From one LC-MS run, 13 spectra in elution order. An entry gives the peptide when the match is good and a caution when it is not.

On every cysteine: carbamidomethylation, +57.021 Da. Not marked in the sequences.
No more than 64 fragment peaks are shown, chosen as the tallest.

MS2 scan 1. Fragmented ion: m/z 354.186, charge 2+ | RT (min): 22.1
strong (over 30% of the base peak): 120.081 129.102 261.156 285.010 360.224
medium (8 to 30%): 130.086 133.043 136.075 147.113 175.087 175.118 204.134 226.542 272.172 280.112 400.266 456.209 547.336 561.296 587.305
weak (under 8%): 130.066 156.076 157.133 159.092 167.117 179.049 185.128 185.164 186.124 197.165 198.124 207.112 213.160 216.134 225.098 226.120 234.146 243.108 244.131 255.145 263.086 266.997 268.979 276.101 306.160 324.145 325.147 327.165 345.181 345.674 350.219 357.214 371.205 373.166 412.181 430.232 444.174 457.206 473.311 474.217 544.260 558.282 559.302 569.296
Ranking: unidentified

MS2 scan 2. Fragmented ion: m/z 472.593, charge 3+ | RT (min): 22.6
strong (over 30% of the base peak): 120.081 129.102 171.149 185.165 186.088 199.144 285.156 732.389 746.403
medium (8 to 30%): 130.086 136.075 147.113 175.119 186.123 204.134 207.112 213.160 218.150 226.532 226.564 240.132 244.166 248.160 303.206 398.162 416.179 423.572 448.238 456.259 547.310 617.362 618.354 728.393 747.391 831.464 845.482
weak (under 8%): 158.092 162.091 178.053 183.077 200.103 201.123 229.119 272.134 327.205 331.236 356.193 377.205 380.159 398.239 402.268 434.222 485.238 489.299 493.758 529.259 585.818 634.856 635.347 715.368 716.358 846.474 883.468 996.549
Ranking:
1) FSGKLDQTHVVGK (fairly high, 95%)
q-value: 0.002
What each peak is: 120.081 is immonium F, 129.102 is y1-H2O+, 130.086 is y1-NH3+, 147.113 is y1+, 186.123 is y2-H2O+, 204.134 is y2+, 207.112 is a2+, 303.206 is y3+, 402.268 is y4+, 423.572 is y12+++, 634.856 is y12++, 883.468 is y8+, 996.549 is y9+

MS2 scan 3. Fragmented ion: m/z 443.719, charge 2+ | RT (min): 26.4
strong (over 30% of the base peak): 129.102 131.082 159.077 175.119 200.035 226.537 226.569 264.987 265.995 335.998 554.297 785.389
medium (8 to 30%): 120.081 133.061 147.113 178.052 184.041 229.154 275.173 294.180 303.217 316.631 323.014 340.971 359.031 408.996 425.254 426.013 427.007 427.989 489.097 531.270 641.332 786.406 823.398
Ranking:
1) TGSSPYFK (fairly high, 95%)
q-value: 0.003
What each peak is: 120.081 is immonium F, 129.102 is y1-H2O+, 131.082 is a2+, 147.113 is y1+, 159.077 is b2+, 294.180 is y2+, 554.297 is y4+, 641.332 is y5+, 785.389 is y7+

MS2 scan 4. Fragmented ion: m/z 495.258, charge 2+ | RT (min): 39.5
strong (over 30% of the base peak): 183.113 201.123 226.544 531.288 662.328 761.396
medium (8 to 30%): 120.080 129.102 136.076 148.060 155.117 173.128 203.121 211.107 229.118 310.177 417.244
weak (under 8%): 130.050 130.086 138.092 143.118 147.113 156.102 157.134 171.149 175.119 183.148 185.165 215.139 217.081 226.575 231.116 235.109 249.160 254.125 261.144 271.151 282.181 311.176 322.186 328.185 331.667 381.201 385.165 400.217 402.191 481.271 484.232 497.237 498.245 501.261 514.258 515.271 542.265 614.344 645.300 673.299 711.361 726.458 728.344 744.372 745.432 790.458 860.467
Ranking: unidentified

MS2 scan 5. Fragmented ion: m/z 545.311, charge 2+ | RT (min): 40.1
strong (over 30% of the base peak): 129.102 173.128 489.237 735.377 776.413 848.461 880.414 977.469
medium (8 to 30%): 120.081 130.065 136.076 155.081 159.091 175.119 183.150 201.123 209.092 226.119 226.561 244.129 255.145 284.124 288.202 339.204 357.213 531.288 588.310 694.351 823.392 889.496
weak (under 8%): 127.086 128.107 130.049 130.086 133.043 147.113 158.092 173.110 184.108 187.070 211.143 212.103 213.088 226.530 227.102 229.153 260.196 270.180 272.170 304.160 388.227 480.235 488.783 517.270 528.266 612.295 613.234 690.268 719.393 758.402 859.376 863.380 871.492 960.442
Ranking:
1) SIIGTEQTIK (fairly high, 85%)
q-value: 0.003
What each peak is: 129.102 is y1-H2O+, 130.086 is y1-NH3+, 147.113 is y1+, 173.128 is a2+, 201.123 is b2+, 260.196 is y2+, 719.393 is y6+, 758.402 is y7-H2O+, 776.413 is y7+, 871.492 is y8-H2O+, 889.496 is y8+
Further peaks fit a co-eluting peptide: IPGEYNELR, charge 2, m/z 545.78; its peaks: 175.119 is y1+, 211.143 is b2+, 288.202 is y2+, 531.288 is y4+, 694.351 is y5+, 823.392 is y6+, 880.414 is y7+, 977.469 is y8+

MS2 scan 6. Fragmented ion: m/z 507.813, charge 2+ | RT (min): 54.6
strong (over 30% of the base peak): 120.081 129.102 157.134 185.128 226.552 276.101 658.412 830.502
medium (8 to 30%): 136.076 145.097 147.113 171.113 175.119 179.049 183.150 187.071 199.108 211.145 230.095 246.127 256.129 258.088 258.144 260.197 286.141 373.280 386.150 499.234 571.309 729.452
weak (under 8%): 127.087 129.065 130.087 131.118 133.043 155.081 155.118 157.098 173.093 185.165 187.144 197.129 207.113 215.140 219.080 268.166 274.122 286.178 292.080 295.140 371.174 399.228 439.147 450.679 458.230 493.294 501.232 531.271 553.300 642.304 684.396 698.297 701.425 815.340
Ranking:
1) AITAGEVLIK (fairly high, 95%)
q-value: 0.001
What each peak is: 129.102 is y1-H2O+, 130.087 is y1-NH3+, 147.113 is y1+, 157.134 is a2+, 185.128 is b2+, 260.197 is y2+, 268.166 is b3-H2O+, 286.141 is int GEV, 286.178 is b3+, 373.280 is y3+, 658.412 is y6+, 729.452 is y7+, 830.502 is y8+

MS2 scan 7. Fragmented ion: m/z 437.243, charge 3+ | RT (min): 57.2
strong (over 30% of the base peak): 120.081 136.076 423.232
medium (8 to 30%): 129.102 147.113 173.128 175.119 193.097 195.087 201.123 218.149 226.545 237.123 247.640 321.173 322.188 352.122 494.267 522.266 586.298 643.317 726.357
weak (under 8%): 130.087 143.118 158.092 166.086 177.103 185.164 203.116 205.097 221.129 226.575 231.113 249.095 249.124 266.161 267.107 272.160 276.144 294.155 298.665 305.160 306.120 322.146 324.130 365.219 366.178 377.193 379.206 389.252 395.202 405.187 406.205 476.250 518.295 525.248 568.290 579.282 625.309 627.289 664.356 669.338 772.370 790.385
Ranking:
1) KLFEQGLEFAK (fairly high, 95%)
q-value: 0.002
What each peak is: 120.081 is immonium F, 129.102 is y1-H2O+, 130.087 is y1-NH3+, 147.113 is y1+, 201.123 is y2-NH3+, 218.149 is y2+, 365.219 is y3+, 389.252 is b3+, 476.250 is y4-H2O+, 494.267 is y4+, 518.295 is b4+, 664.356 is y6+

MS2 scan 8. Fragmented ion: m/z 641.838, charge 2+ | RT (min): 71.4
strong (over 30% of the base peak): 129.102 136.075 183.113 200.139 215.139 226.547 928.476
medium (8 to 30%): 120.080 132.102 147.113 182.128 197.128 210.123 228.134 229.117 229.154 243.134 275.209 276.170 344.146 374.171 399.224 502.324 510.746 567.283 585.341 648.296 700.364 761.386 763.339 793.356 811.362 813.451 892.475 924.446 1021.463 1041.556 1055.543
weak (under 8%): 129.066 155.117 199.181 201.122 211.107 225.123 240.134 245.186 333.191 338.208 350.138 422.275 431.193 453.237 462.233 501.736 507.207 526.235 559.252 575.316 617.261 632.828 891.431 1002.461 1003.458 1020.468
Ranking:
1) QVYGEGFKEII (fairly high, 90%)
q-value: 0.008
What each peak is: 120.080 is immonium F, 132.102 is y1+, 136.075 is immonium Y, 200.139 is a2+, 210.123 is b2-H2O+, 211.107 is b2-NH3+, 228.134 is b2+, 245.186 is y2+, 333.191 is int GFK, 374.171 is b3-NH3+, 431.193 is b4-NH3+, 462.233 is int EGFK, 502.324 is y4+, 510.746 is b9-H2O++, 559.252 is b5-H2O+, 567.283 is b10-H2O++, 617.261 is b6-NH3+, 632.828 is p-H2O++, 763.339 is b7-H2O+, 891.431 is b8-H2O+, 892.475 is y8+, 1020.468 is b9-H2O+, 1021.463 is b9-NH3+, 1055.543 is y9+

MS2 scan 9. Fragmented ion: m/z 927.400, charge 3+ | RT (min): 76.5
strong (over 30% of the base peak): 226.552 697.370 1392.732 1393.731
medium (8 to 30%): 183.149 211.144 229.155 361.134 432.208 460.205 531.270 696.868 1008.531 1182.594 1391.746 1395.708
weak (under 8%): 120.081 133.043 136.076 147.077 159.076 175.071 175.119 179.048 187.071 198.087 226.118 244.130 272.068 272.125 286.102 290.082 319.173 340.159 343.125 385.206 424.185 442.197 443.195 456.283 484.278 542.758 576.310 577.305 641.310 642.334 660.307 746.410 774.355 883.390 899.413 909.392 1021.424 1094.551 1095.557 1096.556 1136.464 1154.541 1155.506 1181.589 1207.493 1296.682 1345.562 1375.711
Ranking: none found

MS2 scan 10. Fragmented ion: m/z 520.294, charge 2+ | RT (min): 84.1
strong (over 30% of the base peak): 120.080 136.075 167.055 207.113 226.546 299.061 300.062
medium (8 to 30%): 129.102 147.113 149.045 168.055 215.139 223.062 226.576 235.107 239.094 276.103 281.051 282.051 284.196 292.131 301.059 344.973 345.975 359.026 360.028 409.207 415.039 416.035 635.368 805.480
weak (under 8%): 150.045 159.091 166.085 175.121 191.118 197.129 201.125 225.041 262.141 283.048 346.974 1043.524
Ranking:
1) AYGLLIFDK (fairly high, 90%)
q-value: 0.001
What each peak is: 120.080 is immonium F, 129.102 is y1-H2O+, 136.075 is immonium Y, 147.113 is y1+, 207.113 is a2+, 235.107 is b2+, 262.141 is y2+, 284.196 is int GLL, 292.131 is b3+, 409.207 is y3+, 635.368 is y5+, 805.480 is y7+

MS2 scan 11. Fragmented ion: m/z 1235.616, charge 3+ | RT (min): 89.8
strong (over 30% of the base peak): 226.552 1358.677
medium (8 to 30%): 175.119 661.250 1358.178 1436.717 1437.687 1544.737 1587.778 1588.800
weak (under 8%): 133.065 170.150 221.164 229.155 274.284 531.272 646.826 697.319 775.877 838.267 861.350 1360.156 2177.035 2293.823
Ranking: unassigned

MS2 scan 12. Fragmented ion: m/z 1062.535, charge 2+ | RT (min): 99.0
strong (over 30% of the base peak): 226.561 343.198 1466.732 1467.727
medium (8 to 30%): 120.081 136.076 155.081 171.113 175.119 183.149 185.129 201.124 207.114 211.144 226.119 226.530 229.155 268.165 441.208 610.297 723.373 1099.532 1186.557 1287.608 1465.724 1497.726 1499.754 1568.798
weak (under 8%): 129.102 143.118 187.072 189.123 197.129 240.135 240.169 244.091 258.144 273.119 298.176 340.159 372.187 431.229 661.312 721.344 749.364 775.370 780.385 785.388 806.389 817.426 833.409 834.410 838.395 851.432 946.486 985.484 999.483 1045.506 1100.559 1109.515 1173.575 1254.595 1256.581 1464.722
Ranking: none found

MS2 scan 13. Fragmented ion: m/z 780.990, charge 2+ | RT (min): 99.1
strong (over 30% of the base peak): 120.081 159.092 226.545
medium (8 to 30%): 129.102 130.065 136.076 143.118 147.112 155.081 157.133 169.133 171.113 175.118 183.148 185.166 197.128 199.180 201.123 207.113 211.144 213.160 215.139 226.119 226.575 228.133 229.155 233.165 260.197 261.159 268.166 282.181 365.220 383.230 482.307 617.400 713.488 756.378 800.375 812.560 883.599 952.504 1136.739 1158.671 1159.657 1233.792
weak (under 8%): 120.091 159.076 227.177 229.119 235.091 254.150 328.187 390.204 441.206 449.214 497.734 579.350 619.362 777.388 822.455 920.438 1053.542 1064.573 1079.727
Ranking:
1) VLDPGPVAVGIIAVLK (high, 99%)
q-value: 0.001
What each peak is: 129.102 is y1-H2O+, 147.112 is y1+, 185.166 is a2+, 213.160 is b2+, 260.197 is y2+, 328.187 is b3+, 617.400 is y13++, 713.488 is y7+, 812.560 is y8+, 883.599 is y9+, 1079.727 is y11+, 1136.739 is y12+, 1233.792 is y13+

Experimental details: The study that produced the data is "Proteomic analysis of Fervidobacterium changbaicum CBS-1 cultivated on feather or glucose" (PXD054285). The biological source of the sample is Fervidobacterium changbaicum. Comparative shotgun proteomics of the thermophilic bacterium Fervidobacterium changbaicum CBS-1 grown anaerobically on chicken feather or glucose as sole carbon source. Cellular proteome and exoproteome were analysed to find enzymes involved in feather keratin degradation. Digest: trypsin. The spectra were recorded on Orbitrap Exploris 480.